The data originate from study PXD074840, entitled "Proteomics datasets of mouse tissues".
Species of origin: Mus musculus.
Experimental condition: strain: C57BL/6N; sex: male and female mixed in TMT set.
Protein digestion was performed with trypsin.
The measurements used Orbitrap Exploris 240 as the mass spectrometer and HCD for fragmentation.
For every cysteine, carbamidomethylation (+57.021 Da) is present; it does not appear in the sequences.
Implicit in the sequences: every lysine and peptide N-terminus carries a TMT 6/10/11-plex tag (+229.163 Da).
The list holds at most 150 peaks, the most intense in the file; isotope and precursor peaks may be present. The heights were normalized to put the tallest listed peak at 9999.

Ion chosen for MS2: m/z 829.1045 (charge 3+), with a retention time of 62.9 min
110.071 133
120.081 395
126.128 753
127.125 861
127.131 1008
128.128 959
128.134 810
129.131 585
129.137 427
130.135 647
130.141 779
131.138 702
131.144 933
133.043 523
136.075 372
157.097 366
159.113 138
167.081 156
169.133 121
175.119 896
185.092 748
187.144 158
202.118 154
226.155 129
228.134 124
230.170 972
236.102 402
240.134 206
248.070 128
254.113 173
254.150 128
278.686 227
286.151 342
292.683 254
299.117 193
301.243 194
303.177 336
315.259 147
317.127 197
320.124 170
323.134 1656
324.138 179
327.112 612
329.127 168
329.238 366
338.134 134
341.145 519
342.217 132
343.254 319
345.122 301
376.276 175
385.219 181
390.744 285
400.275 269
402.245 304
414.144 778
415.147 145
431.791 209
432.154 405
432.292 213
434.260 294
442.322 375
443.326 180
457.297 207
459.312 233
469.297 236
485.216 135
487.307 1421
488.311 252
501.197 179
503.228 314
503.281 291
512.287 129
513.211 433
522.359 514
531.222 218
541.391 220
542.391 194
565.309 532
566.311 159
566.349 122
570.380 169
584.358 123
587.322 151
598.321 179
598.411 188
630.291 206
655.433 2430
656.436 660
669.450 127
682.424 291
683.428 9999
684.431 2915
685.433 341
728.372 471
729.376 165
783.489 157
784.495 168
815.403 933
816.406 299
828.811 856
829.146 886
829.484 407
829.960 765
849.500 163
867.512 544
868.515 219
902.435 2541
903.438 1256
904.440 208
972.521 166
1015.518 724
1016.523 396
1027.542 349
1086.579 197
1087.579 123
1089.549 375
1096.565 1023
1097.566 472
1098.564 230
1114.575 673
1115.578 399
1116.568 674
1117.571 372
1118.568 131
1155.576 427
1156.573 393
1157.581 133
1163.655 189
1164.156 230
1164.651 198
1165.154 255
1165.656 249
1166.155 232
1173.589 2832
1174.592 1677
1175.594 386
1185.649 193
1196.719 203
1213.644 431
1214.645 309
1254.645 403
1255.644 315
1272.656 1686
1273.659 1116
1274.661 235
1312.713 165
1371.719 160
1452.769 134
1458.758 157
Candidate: LGSPVPSCSVVGTISSYYVQR (almost certain)
Elemental formula: C107[13C]4H178N27[15N]O34S; Calculated monoisotopic mass: 2484.2886 Da; Backbone bonds with an ion: 19 of 20; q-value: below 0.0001; Neutral mass: 2484.292 Da; Stretches of unproven order: P6-S7
Marked peaks:
* 126.128 = tag reporter
* 127.125 = tag reporter
* 127.131 = tag reporter
* 128.128 = tag reporter
* 128.134 = tag reporter
* 129.131 = tag reporter
* 129.137 = tag reporter
* 130.135 = tag reporter
* 130.141 = tag reporter
* 131.138 = tag reporter
* 131.144 = tag reporter
* 133.043 = imm C(cam)
* 136.075 = imm Y
* 157.097 = VG internal
* 167.081 = SP-H2O internal
* 175.119 = y1
* 185.092 = SP internal
* 228.134 = VQ internal
* 230.170 = intact tag
* 248.070 = SC internal
* 286.151 = y2-NH3
* 303.177 = y2
* 315.259 = a1
* 320.124 = SSY-H2O internal
* 327.112 = PSC-H2O internal
* 338.134 = SSY internal
* 343.254 = b1
* 345.122 = PSC internal
* 385.219 = y3-NH3
* 400.275 = b2
* 402.245 = y3
* 432.154 = PSCS internal
* 459.312 = a3
* 469.297 = b3-H2O
* 487.307 = b3
* 488.311 = b3 isotope
* 501.197 = SSYY internal
* 531.222 = PSCSV internal
* 565.309 = y4
* 566.311 = y4 isotope
* 566.349 = b4-H2O
* 584.358 = b4
* 630.291 = PSCSVV internal
* 655.433 = a5
* 656.436 = a5 isotope
* 683.428 = b5
* 684.431 = b5 isotope
* 685.433 = b5 2nd isotope
* 728.372 = y5
* 729.376 = y5 isotope
* 815.403 = y6
* 816.406 = y6 isotope
* 849.500 = b7-H2O
* 867.512 = b7
* 868.515 = b7 isotope
* 902.435 = y7
* 903.438 = y7 isotope
* 904.440 = y7 2nd isotope
* 1015.518 = y8
* 1016.523 = y8 isotope
* 1027.542 = b8
* 1086.579 = a9
* 1087.579 = a9 isotope
* 1096.565 = b9-H2O
* 1097.566 = b9-H2O isotope
* 1098.564 = b9-H2O 2nd isotope
* 1114.575 = b9
* 1115.578 = b9 isotope
* 1116.568 = y9
* 1117.571 = y9 isotope
* 1118.568 = y9 2nd isotope
* 1155.576 = y10-H2O
* 1156.573 = y10-H2O isotope
* 1157.581 = y10-H2O 2nd isotope
* 1173.589 = y10
* 1174.592 = y10 isotope
* 1175.594 = y10 2nd isotope
* 1185.649 = a10
* 1213.644 = b10
* 1214.645 = b10 isotope
* 1254.645 = y11-H2O
* 1255.644 = y11-H2O isotope
* 1272.656 = y11
* 1273.659 = y11 isotope
* 1274.661 = y11 2nd isotope
* 1312.713 = b11
* 1371.719 = y12
* 1452.769 = b13-H2O
* 1458.758 = y13
Apparently also in the isolation window: VLVGANFEEVAFDEKK (3+), giving y1 376.276, b2 442.322, b3 541.391, b4 598.411, b5 669.450, b6 783.489